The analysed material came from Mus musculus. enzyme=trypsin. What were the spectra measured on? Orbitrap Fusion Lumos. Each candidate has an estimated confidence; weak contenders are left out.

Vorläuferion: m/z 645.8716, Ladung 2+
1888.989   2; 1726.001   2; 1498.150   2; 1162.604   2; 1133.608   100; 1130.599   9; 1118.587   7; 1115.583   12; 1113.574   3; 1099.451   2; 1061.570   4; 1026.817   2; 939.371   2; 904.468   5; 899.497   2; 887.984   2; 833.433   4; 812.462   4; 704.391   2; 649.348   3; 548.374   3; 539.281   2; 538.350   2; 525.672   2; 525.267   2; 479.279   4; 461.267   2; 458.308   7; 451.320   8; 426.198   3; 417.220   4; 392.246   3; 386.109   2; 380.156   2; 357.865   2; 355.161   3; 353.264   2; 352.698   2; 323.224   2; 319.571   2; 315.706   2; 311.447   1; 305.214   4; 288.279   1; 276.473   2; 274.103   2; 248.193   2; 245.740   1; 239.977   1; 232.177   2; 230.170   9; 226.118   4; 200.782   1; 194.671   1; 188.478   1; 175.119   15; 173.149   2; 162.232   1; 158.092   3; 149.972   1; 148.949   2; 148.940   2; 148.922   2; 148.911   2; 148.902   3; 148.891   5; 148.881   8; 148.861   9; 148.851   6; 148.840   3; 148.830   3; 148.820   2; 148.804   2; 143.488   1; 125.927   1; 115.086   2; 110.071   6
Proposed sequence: [TMTpro]-SSPQEAVLR
Probability correct: 90%
Close rivals: none
Modified residues: a TMTpro tag on the N-terminus
Elemental formula: C49[13C]7H96N14[15N]2O18
Calculated monoisotopic mass: 1289.7264 Da
Bond coverage: 6 of 8
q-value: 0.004
Protein match: Transmembrane 7 superfamily member 3 (Tm7sf3, Q9CRG1)
Measured neutral mass: 1289.729 Da
Identified fragments:
y1-17 158.092
y1 175.119
intact tag 305.214
b1 392.246
y4 458.308
b2-18 461.267
b2 479.279
b4 704.391
y7 812.462
b5 833.433
y8 899.497
b6 904.468